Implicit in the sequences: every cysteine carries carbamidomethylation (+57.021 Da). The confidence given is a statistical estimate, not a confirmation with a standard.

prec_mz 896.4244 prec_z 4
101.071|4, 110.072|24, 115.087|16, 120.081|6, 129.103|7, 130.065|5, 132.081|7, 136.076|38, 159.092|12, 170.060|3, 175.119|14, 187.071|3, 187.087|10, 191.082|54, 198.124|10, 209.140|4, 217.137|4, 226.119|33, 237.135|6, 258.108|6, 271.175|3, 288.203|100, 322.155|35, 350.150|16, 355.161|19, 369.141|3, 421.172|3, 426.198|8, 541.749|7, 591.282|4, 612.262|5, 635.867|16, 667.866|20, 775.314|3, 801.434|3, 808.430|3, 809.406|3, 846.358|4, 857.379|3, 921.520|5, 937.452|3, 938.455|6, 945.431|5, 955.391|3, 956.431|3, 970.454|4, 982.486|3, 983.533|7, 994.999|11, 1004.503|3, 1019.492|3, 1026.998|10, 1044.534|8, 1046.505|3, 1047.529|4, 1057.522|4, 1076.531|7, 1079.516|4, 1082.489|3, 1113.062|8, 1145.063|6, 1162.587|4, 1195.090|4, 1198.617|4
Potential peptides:
1) YWPQEAGEYAVHVLCNSEDIRLSPFM(+15.99)ADIR, fairly high
Modifications: oxidation on M26; Theoretical neutral mass: 3581.6708 Da; From protein: Filamin-A (FLNA, P21333); Order not fixed by the main ion series: Y1-W2, P3-V11, C15-D19, I20-D28
Labelled peaks: 101.07 is Q immonium, 110.07 is H immonium, 120.08 is F immonium, 136.08 is Y immonium, 159.09 is W immonium, 175.12 is y1, 187.07 is internal GE, 198.12 is internal PQ-CO, 209.14 is internal VH-CO, 226.12 is internal PQ, 237.14 is internal VH, 258.11 is internal QE, 271.18 is y2-NH3, 288.20 is y2, 322.16 is a2, 350.15 is b2, 355.16 is internal PQE, 421.17 is internal AGEY, 426.20 is internal PQEA, 612.26 is internal PQEAGE, 635.87 is y11-CH4SO++, 667.87 is y11++, 938.46 is y16-CH4SO++, 970.45 is y16++, 995.00 is y17-CH4SO++, 1027.00 is y17++, 1044.53 is y18-CH4SO++, 1047.53 is y9-H2O, 1076.53 is y18++, 1113.06 is y19-CH4SO++, 1145.06 is y19++

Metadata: Sample organism: Homo sapiens. Experimental condition: material: peripheral blood mononuclear cells; treatment: inflammatory stimulation plus dexamethasone; extract: nuclear proteins; method: Q Exactive LC-MS/MS. Peptides were generated by digestion with trypsin. Fragmentation was done with HCD.